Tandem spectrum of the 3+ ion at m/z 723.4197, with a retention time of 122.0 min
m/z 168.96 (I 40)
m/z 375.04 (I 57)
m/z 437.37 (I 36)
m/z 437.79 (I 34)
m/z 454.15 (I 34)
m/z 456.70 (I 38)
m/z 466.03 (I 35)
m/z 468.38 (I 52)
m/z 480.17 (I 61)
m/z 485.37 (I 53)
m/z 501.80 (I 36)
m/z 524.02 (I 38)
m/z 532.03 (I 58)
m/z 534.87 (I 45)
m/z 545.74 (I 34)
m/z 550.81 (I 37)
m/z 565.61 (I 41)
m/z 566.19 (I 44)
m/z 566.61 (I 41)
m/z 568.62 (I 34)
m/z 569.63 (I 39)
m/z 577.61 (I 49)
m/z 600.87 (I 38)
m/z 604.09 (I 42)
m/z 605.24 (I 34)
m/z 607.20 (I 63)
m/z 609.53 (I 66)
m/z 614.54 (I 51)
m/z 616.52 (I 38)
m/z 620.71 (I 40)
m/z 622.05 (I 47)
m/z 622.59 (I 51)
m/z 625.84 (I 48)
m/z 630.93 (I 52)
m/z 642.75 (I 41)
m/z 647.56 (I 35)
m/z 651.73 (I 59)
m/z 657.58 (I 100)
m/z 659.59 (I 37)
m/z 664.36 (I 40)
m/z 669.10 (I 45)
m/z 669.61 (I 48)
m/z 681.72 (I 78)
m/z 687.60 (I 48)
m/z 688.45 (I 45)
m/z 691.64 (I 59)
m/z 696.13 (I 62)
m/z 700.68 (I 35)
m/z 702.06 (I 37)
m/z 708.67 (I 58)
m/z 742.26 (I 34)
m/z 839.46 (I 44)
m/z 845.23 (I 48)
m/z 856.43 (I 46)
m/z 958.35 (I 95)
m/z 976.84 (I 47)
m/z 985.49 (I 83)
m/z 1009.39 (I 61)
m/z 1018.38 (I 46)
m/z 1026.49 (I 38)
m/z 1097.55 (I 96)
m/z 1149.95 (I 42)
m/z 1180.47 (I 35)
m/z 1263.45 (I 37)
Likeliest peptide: AKM(+15.99)VEGVNILANAVKVTLGPK - 90%
Backbone bonds with an ion: 7 of 20; Source protein: Chaperonin GroEL (groEL, Q0KDR7); Taxon: Cupriavidus necator; Precursor neutral mass: 2167.237 Da
Fragment ions: b13(2+) (664.36), y7 (742.26), b8 (845.23), b9 (958.35), y19(2+) (985.49), y10 (1026.49), y11 (1097.55)

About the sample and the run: The biological source of the sample is Cupriavidus necator H16. Sample conditions: strain: H16 (ATCC 17699); material: cell pellet; medium: defined minimal medium DSM 55 modified. The protein sample was treated with trypsin for digestion. Instrument = Orbitrap Fusion Lumos. The fragment scans are low resolution (about ±0.5 m/z).